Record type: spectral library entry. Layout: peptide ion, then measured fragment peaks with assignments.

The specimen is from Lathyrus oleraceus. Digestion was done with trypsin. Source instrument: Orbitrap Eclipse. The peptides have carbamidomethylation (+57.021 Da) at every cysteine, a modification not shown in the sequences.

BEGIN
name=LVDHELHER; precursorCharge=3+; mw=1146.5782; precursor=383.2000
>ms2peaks
84.080 / 21%
86.096 / 47% <immonium L/I>
101.070 / 18%
102.055 / 3% <immonium E>
110.071 / 52% <immonium H>
112.087 / 6% <immonium R-NH3>
115.086 / 3%
121.085 / 4%
129.065 / 4%
129.102 / 29%
130.086 / 13%
136.076 / 17%
147.113 / 17%
156.076 / 5%
158.092 / 5% <y1-NH3>
166.061 / 4%
169.097 / 6%
171.078 / 5%
173.129 / 11%
175.119 / 48% <y1>
183.056 / 11%
185.164 / 40% <a2>
187.108 / 5%
187.144 / 13%
199.071 / 5%
201.124 / 8%
209.093 / 5%
216.098 / 19%
221.113 / 5% <y3++>
225.098 / 17% <internal DH-CO>
235.082 / 7%
236.067 / 15%
239.113 / 12% <internal HE-CO>
244.167 / 9%
244.195 / 5%
249.159 / 5%
251.151 / 8% <internal LH>
253.093 / 58% <internal DH>
267.109 / 17% <internal HE>
270.145 / 14%
287.646 / 6%
304.162 / 17% <y2>
310.177 / 23% <b3-H2O>
329.183 / 7%
338.916 / 5%
362.184 / 8% <internal HEL-H2O>
380.193 / 11% <internal HEL>
392.697 / 12%
410.708 / 71% <y6++>
423.262 / 8%
424.196 / 10% <y3-NH3>
441.221 / 38% <y3>
450.702 / 8%
459.217 / 15% <y7-H2O++>
468.221 / 37% <y7++>
481.204 / 10% <internal VDHE>
487.229 / 6%
495.222 / 7% <internal DHEL>
508.750 / 6% <y8-H2O++>
517.755 / 14% <y8++>
534.292 / 12%
551.227 / 7%
554.305 / 69% <y4>
594.292 / 7% <b5>
638.352 / 29%
665.337 / 13% <y5-H2O>
683.349 / 100% <y5>
820.405 / 11% <y6>
935.450 / 6%
END
Match confidence: very strong, 99%